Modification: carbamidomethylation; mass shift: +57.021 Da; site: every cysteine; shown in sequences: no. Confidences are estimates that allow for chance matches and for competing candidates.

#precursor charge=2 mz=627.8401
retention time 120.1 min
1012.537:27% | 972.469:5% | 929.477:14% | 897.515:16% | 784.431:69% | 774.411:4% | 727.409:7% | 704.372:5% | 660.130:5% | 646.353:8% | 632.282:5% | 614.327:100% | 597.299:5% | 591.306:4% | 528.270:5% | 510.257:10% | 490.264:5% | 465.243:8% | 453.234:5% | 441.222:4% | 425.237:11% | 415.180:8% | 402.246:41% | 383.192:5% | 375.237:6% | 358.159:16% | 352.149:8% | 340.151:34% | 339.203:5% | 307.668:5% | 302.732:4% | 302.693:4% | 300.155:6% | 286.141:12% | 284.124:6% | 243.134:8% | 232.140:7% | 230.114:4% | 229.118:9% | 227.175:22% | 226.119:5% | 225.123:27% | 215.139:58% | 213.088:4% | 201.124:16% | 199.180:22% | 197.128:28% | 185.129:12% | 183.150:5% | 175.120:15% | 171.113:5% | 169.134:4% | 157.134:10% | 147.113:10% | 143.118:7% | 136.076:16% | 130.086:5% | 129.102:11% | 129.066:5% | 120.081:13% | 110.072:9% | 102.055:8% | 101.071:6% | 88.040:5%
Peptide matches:
1. EIDIGIPDAVGR (prob. 0.99)
Calculated monoisotopic mass: 1253.6616 Da; Matched intensity: 63%; Residues whose order the peaks leave open: E1-I2, P7-D8, A9-V10
Marked peaks: [(88.040, "imm. D"), (102.055, "a1+"), (143.118, "internal IG-CO"), (171.113, "internal IG"), (175.120, "y1+"), (201.124, "internal ID-CO"), (213.088, "internal PD"), (215.139, "a2+"), (225.123, "b2-H2O+"), (229.118, "internal ID"), (232.140, "y2+"), (243.134, "b2+"), (284.124, "internal PDA"), (286.141, "internal DIG"), (307.668, "y6++"), (340.151, "b3-H2O+"), (358.159, "b3+"), (383.192, "internal GIPD"), (402.246, "y4+"), (453.234, "b4-H2O+"), (510.257, "b5-H2O+"), (528.270, "b5+"), (597.299, "y6-NH3+"), (614.327, "y6+"), (727.409, "y7+"), (784.431, "y8+"), (897.515, "y9+"), (1012.537, "y10+")]

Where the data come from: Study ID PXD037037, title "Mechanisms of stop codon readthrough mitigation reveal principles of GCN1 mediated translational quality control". The study covers Caenorhabditis elegans and Homo sapiens. Peptides were produced with trypsin as the protease. Instrument: Q Exactive HF (fragmentation by HCD).